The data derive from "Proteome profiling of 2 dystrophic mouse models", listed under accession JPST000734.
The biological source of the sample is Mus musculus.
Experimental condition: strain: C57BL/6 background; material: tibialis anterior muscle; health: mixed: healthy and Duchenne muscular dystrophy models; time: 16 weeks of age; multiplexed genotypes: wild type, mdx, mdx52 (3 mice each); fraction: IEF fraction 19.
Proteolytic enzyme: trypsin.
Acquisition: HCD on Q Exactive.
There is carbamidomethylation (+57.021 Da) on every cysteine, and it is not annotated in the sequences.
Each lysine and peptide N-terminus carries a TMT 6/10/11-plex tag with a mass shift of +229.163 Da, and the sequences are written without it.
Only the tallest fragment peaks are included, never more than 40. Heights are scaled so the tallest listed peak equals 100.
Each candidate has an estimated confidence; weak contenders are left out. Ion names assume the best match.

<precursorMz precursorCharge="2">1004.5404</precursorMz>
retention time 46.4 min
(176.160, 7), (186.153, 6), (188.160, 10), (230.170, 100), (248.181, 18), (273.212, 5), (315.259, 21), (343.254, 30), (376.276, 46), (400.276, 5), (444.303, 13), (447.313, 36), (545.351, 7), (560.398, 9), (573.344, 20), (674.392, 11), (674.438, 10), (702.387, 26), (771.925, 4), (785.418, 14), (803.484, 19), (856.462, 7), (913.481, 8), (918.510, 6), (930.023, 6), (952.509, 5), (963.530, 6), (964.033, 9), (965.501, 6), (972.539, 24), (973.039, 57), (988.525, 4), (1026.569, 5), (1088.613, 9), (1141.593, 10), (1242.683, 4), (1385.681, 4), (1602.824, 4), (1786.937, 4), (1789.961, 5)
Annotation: 376.276: y1 +K, 447.313: y2 +A, 560.398: y3 +I, 674.438: y4 +N, 803.484: y5 +E, 918.510: y6 +D, 1088.613: y8 +GL, 343.254: b1 +L, 444.303: b2 +T, 573.344: b3 +E, 702.387: b4 +E, 1242.683: y10-CH4SO, 856.462: b6-CH4SO, 913.481: b7-CH4SO, 1026.569: b8-CH4SO, 1141.593: b9-CH4SO, 315.259: a1, 545.351: a3, 674.392: a4, 972.539: precursor-CH4SO 2+, 230.170: whole tag
Best match: LTEEM[Oxidation]AGLDENIAK
Estimated confidence: very strong
PTMs: oxidation on M5
Chemical formula: C80[13C]8H148N18[15N]2O30S
Theoretical neutral mass: 2007.0600 Da
Precursor error: +3.1 ppm
Intensity explained: 70%
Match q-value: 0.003
Observed mass: 2007.066 Da
Termini: one end was not made by the enzyme